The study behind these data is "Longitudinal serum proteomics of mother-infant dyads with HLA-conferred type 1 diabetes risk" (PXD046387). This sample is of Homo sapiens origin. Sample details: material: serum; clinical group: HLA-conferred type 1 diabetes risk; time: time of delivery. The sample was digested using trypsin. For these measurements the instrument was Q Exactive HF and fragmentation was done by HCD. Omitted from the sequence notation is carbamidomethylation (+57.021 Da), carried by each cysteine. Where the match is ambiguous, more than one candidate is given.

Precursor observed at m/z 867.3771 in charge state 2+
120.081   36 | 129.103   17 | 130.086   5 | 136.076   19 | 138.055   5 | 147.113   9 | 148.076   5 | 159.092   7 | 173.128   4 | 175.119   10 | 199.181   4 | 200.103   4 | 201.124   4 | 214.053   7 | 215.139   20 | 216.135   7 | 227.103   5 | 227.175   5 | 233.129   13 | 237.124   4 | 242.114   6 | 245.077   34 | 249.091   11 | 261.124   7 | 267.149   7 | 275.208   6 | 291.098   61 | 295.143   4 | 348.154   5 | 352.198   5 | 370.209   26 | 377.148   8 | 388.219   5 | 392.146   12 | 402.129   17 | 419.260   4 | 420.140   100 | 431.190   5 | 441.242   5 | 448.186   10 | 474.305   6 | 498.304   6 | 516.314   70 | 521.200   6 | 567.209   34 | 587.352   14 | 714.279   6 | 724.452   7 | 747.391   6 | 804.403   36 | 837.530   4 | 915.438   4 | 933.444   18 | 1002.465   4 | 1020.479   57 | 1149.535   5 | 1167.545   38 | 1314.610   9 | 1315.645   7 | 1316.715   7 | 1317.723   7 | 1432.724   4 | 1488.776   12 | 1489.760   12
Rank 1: [Formyl]-FDEFFSEGCAPGSKK (confidence 85%)
Modified residues: formylation on the N-terminus | Error: -0.4 ppm | Share of listed intensity explained: 72% | Cleavages seen: 11 of 14 | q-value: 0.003 | From protein: Serotransferrin (TF, P02787) | Protein's organism: Homo sapiens | Neutral mass: 1732.740 Da | Order taken from the database: F1-D2, G8-C9, G12-S13
Ions assigned:
120.081   36 immonium F | 129.103   17 y(1)-H2O+ | 130.086   5 y(1)-NH3+ | 136.076   19 none | 138.055   5 none | 147.113   9 y(1)+ | 148.076   5 a(1)+ | 159.092   7 none | 173.128   4 none | 175.119   10 none | 199.181   4 none | 200.103   4 none | 201.124   4 none | 214.053   7 none | 215.139   20 none | 216.135   7 int. SK | 227.103   5 none | 227.175   5 none | 233.129   13 none | 237.124   4 none | 242.114   6 int. PGS | 245.077   34 int. DE | 249.091   11 none | 261.124   7 none | 267.149   7 int. FF-CO | 275.208   6 y(2)+ | 291.098   61 b(2)+ | 295.143   4 int. FF | 348.154   5 none | 352.198   5 none | 370.209   26 int. PGSK | 377.148   8 none | 388.219   5 none | 392.146   12 a(3)+ | 402.129   17 b(3)-H2O+ | 419.260   4 y(4)+ | 420.140   100 b(3)+ | 431.190   5 none | 441.242   5 none | 448.186   10 none | 474.305   6 none | 498.304   6 y(5)-H2O+ | 516.314   70 y(5)+ | 521.200   6 none | 567.209   34 b(4)+ | 587.352   14 y(6)+ | 714.279   6 b(5)+ | 724.452   7 none | 747.391   6 none | 804.403   36 y(8)+ | 837.530   4 none | 915.438   4 y(9)-H2O+ | 933.444   18 y(9)+ | 1002.465   4 y(10)-H2O+ | 1020.479   57 y(10)+ | 1149.535   5 y(11)-H2O+ | 1167.545   38 y(11)+ | 1314.610   9 y(12)+ | 1315.645   7 none | 1316.715   7 none | 1317.723   7 none | 1432.724   4 none | 1488.776   12 none | 1489.760   12 none